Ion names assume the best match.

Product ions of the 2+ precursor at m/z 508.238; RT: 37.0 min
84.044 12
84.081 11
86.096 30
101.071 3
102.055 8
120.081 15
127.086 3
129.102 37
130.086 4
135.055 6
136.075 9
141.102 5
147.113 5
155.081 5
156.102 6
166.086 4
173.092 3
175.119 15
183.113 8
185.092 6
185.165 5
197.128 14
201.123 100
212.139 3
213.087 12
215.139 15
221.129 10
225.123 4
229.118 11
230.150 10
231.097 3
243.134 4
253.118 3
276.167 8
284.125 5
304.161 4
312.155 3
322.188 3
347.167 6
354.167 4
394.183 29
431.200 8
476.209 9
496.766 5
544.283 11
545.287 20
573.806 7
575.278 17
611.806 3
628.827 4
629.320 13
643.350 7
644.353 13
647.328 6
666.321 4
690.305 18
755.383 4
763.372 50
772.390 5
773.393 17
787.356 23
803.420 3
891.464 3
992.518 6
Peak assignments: 84.044 is imm. E-H2O; 86.096 is imm. L/I; 102.055 is imm. E; 175.119 is y1; 201.123 is a2; 229.118 is b2; 312.155 is int PDV; 347.167 is y3; 394.183 is y7++; 476.209 is y4; 575.278 is y5; 690.305 is y6; 787.356 is y7
ID: DLPDVEGDR
Reliability: firm
Mods: none | Elemental formula: C41H66N12O18 | Intensity explained: 40% | From protein: Homogentisate phytyltransferase 2 (KIW84_062457, A0A9D4W552) | Protein's organism: Pisum sativum

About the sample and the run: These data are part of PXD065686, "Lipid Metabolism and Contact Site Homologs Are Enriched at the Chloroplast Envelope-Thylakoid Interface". The sample was sourced from Lathyrus oleraceus. Protein digestion was performed with trypsin. Acquired on Orbitrap Eclipse.